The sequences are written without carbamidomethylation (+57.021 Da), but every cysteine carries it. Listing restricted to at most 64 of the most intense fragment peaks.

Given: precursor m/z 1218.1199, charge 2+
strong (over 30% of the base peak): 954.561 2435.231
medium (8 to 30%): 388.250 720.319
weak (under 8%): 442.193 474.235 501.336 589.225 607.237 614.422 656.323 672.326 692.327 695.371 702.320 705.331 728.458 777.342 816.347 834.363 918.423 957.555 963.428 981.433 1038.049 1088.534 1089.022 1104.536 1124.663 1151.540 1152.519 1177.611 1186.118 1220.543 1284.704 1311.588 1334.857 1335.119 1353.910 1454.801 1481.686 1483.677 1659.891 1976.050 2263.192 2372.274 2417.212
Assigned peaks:
m/z 388.250: y4+
m/z 501.336: y5+ +I
m/z 614.422: y6+ +L
m/z 728.458: y7+ +N
m/z 954.561: y9+ +PE
m/z 1124.663: y11+ +GI
m/z 1284.704: y12+ +C
m/z 1454.801: y14+ +GL
m/z 1976.050: y19+
m/z 1038.049: y20++ +V
m/z 2263.192: y22+ +ST
m/z 607.237: b6+
m/z 720.319: b7+ +L
m/z 777.342: b8+ +G
m/z 834.363: b9+ +G
m/z 981.433: b10+ +F
m/z 1151.540: b12+ +GL
m/z 1311.588: b13+ +C
m/z 1481.686: b15+ +GI
m/z 442.193: b5-H2O+
m/z 589.225: b6-H2O+
m/z 656.323: b7-CH4SO+
m/z 702.320: b7-H2O+
m/z 816.347: b9-H2O+
m/z 963.428: b10-H2O+
m/z 692.327: a7+
m/z 1186.118: precursor-CH4SO++
m/z 2435.231: precursor+
Match: DGSTVM[+15.9949]LGGFGLCGIPENLIGALK (0.99)
Mods: oxidation on M6
Monoisotopic mass: 2434.2236 Da
Matched intensity: 87%
Bond coverage: 15 of 23
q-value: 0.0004
Precursor neutral mass: 2434.225 Da

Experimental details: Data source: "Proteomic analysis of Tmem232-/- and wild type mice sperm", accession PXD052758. Species of origin: Mus musculus. Conditions of this sample: material: sperm from caudal epididymis; time: 8 weeks old; multiplexed genotypes: Tmem232 knockout and wild type. Digestion was done with trypsin. The measurements were made on timsTOF Pro. The software merged each recognised isotope cluster into one peak at charge 1.